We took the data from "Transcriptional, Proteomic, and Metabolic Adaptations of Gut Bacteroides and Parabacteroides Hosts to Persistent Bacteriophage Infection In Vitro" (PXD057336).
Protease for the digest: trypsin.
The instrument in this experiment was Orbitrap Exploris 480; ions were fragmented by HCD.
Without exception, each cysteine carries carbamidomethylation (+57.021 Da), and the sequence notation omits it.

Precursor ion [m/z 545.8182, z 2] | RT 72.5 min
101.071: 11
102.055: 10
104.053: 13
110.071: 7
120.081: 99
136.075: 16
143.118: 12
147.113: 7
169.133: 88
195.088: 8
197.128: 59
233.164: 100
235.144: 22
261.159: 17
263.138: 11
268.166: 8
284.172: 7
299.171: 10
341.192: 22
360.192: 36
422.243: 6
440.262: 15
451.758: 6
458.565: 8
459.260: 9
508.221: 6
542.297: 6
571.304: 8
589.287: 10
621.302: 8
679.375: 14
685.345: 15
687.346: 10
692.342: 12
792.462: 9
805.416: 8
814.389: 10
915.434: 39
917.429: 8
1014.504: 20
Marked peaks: 101.071 [imm(Q)]; 120.081 [imm(F)]; 143.118 [a2]; 147.113 [y1]; 299.171 [b3]; 422.243 [y3]; 451.758 [y8-H2O(2+)]; 679.375 [y6]; 792.462 [y7]
Sequence: GLQIASVFQK, fairly confident
Calculated mass: 1089.6182 Da
Matched intensity: 22%
Cleavages seen: 4 of 9
Further peaks fit a co-eluting peptide: FIPVYVTENMVGHK [z=3] - 261.159 [b2]; 284.172 [y2]; 341.192 [y3]; 440.262 [y4]; 571.304 [y5]; 685.345 [y6]; 814.389 [y7]; 915.434 [y8]; 1014.504 [y9]